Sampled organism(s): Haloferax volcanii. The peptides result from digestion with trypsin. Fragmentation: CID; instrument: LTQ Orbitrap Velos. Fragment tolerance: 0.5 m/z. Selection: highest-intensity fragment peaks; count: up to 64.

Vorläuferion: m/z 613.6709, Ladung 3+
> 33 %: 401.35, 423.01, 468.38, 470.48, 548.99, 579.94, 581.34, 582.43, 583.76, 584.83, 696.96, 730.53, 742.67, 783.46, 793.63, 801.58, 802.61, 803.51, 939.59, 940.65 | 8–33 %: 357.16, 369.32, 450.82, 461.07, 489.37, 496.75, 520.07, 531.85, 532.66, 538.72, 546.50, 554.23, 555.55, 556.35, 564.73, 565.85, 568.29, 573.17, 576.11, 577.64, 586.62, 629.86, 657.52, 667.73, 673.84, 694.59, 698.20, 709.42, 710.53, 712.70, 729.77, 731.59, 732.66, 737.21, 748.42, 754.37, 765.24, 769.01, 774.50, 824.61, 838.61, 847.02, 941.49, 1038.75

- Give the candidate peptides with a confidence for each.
  RPDVLQDDVAEVKVQK
How sure: 99%
Alternatives: none close

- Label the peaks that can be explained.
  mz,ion
939.59,b8
581.34,b5
801.58,y7
730.53,y6
793.63,y14++
468.38,b4
470.48,b8++
940.65,b8 13C
802.61,y7 13C
401.35,y7++
709.42,b6
847.02,b15++
824.61,b7
520.07,b9++
629.86,y11++
369.32,b3
546.50,b10-H2O++
731.59,y6 13C
710.53,b6 13C
450.82,y8++
555.55,b10++

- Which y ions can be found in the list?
  y6, y7, y8, y11 and y14.

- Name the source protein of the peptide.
  Large ribosomal subunit protein uL15 (rpl15, A0A6C0UYD0), residues 54 to 69 (shared; other genes: 1).